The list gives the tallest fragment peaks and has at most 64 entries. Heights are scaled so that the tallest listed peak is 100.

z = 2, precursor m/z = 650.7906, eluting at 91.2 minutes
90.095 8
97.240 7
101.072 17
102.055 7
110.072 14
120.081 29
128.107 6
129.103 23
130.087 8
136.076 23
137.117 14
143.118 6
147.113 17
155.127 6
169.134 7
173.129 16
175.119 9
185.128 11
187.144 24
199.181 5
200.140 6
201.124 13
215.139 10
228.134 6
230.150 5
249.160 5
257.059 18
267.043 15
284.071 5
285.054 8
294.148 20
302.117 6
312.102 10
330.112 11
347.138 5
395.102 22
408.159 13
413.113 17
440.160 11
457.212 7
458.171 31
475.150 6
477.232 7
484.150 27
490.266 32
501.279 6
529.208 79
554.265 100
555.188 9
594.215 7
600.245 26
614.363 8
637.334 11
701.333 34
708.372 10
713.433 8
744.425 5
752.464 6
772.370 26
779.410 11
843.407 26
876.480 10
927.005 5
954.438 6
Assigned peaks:
101.072: Imm-Q
120.081: Imm-F
129.103: y1-18
130.087: y1-17
136.076: Imm-Y
147.113: y1
230.150: y2-64
294.148: y2
302.117: a2
312.102: b2-18
330.112: b2
408.159: int PYM(ox)
440.160: b3-18
457.212: y3
458.171: b3
490.266: y4-64
529.208: b4
554.265: y4
600.245: b5
637.334: y5-64
701.333: y5
708.372: y6-64
772.370: y6
779.410: y7-64
843.407: y7
954.438: y8-17
Proposed peptide: C(nem)TQAAFPYM(ox)K (very strong)
Modifications: N-ethylmaleimide on C1 and oxidation on M9
Formula: C58H85N13O17S2
Calculated mass: 1299.5628 Da
Error: +3.0 ppm
Share of listed intensity explained: 61%
Cleavages seen: 8 of 9
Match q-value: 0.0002
Protein match: Peroxisomal multifunctional enzyme type 2 (Mfe2, Q9VXJ0)
Location: 133-142
Protein's organism: Drosophila melanogaster
Precursor neutral mass: 1299.567 Da

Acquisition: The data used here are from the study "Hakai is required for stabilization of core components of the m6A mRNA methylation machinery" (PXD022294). The sample originates from Drosophila melanogaster. Proteolysis: trypsin. Instrument: Q Exactive Plus; fragmentation: HCD.